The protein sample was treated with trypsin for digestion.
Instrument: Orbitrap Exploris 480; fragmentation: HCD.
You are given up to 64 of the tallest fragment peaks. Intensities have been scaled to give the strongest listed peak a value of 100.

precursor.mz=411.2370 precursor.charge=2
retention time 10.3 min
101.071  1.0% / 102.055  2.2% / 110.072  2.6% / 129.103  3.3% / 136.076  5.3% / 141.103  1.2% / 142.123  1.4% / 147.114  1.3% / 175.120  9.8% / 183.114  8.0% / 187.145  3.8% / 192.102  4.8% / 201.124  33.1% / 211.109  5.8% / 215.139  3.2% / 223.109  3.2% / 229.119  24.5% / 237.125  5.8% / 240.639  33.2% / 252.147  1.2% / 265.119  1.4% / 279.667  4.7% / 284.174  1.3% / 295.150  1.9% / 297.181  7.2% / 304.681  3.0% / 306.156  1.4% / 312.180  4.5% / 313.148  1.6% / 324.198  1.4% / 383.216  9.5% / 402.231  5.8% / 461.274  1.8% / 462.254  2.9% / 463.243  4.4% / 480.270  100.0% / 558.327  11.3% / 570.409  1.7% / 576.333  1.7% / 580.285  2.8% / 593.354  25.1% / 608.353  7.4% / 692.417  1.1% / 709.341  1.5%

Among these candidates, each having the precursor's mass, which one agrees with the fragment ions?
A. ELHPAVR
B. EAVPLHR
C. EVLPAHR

C, namely EVLPAHR.

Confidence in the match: secure, 99%
Peak annotations: y1 +R 175.12; y2 +H 312.18; y3 +A 383.22; y4 +P 480.27; y4^2 240.64; y5 +L 593.35; y5^2 297.18; y6 +V 692.42; b2 +EV 229.12; y2-NH3 295.15; y4-NH3 463.24; y5-NH3 576.33; b2-H2O 211.11; a1 102.06; a2 201.12; precursor-H2O^2 402.23; internal-PAH 306.16; imm(H) 110.07